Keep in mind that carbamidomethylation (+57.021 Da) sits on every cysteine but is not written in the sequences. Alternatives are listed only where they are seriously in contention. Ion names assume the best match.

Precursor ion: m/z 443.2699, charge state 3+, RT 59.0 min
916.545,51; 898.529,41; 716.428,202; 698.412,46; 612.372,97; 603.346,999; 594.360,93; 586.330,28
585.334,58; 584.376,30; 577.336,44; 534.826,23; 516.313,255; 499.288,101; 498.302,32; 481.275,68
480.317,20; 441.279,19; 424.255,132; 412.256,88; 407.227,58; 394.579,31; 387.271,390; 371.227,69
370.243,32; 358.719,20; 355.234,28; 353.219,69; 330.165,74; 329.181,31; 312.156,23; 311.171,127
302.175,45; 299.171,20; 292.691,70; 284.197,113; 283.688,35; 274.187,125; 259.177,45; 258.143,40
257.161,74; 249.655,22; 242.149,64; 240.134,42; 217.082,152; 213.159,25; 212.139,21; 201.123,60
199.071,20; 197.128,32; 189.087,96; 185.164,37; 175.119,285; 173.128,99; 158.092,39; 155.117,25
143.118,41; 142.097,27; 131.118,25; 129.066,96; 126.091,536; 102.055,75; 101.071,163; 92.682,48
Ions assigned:
175.12  y1 +R
274.19  y2 +V
387.27  y3 +L
516.31  y4 +E
603.35  y5 +S
302.18  y5^2
716.43  y6 +L
358.72  y6^2
916.55  y8 +SI
129.07  b2 +GA
242.15  b3 +L
412.26  b4 +K[+42.0106]
499.29  b5 +S
612.37  b6 +I
158.09  y1-17
257.16  y2-17
370.24  y3-17
498.30  y4-18
249.66  y4-18^2
585.33  y5-18
698.41  y6-18
898.53  y8-18
534.83  y9-18^2
481.28  b5-18
594.36  b6-18
101.07  a2
584.38  a6
173.13  SI-28 internal
185.16  LV-28 internal
189.09  SE-28 internal
199.07  SE-18 internal
201.12  SI internal
213.16  LV internal
217.08  SE internal
240.13  K[+42.0106]S-18 internal
258.14  K[+42.0106]S internal
284.20  LK[+42.0106] internal
312.16  LSE-18 internal
330.17  LSE internal
353.22  LK[+42.0106]S-18 internal
355.23  ALK[+42.0106] internal
371.23  LK[+42.0106]S internal
102.06  imm E
126.09  imm K(ac)-17
143.12  imm K(ac)
Top hit: GALK[+42.0106]SILSELVR
Match probability: 90%
PTMs: acetylation on K4 | Chemical formula: C59H106N16O18 | Theoretical neutral mass: 1326.7871 Da | Precursor mass error: +0.6 ppm | Bonds covered: 10 of 11 | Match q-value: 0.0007 | Order not fixed by the main ion series: G1-A2

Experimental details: Proteolytic enzyme: trypsin. Fragmentation technique: HCD.